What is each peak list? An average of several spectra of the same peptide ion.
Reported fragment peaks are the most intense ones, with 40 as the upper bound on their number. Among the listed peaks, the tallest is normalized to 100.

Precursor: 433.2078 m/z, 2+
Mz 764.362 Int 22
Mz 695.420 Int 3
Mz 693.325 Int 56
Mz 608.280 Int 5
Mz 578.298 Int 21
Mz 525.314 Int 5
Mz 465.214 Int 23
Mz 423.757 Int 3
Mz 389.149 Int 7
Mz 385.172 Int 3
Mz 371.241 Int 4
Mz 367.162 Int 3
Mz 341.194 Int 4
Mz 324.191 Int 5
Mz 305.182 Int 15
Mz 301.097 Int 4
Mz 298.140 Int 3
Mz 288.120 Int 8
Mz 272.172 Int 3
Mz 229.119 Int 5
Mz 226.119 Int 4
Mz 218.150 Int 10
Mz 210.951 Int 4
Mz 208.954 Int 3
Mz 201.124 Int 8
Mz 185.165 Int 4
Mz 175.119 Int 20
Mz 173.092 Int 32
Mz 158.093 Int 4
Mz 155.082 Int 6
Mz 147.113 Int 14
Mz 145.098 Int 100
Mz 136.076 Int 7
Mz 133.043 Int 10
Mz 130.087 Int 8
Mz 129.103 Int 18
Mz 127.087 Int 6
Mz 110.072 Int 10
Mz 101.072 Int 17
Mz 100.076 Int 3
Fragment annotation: [(147.113, "y1 +K"), (218.150, "y2 +A"), (305.182, "y3 +S"), (465.214, "y4 +C(+57.02)"), (578.298, "y5 +L"), (693.325, "y6 +D"), (764.362, "y7 +A"), (173.092, "b2 +TA"), (288.120, "b3 +D"), (129.103, "y1-H2O"), (130.087, "y1-NH3"), (201.124, "y2-NH3"), (155.082, "b2-H2O"), (145.098, "a2"), (229.119, "DL internal"), (389.149, "DLC(+57.02) internal"), (133.043, "imm. C(cam)")]
Putative IDs:
#1 TADLC(+57.02)SAK, confident, 99%
PTMs: carbamidomethylation on C5 | Theoretical neutral mass: 864.4011 Da | Cleavages seen: 7 of 7 | Protein's organism: Escherichia coli | Residues whose order the peaks leave open: none

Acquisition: The specimen is from Escherichia coli. Peptides were fragmented with HCD.